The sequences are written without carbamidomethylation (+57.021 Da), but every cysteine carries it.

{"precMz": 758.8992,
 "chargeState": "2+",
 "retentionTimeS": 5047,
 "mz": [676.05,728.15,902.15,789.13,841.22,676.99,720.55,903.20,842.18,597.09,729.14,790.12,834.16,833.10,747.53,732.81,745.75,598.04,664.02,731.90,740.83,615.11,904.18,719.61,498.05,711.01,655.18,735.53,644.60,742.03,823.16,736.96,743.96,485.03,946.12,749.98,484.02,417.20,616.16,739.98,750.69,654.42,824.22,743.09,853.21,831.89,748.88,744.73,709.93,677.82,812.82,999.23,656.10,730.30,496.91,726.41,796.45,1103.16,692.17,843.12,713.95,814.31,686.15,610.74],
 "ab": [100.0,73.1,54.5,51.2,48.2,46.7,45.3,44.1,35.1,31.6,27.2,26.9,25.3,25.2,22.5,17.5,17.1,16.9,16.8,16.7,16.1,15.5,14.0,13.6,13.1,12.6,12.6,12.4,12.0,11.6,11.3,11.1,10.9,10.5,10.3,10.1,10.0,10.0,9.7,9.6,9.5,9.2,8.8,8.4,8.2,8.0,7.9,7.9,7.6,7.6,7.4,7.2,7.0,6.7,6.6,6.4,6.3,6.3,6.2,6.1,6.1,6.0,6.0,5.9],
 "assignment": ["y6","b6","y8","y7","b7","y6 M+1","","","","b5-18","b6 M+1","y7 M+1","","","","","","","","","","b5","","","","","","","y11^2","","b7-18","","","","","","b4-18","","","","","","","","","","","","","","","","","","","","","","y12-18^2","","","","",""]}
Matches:
  DLWSIILPSDTEK (probable, 90%)
Calculated monoisotopic mass: 1515.7821 Da
Explained intensity: 45%
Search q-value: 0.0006
Order taken from the database: D1-L2, W3-I5, P8-K13

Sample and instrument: Digestion enzyme: trypsin. For these spectra the fragmentation method was CID. Expect fragment mass errors of up to 0.5 m/z.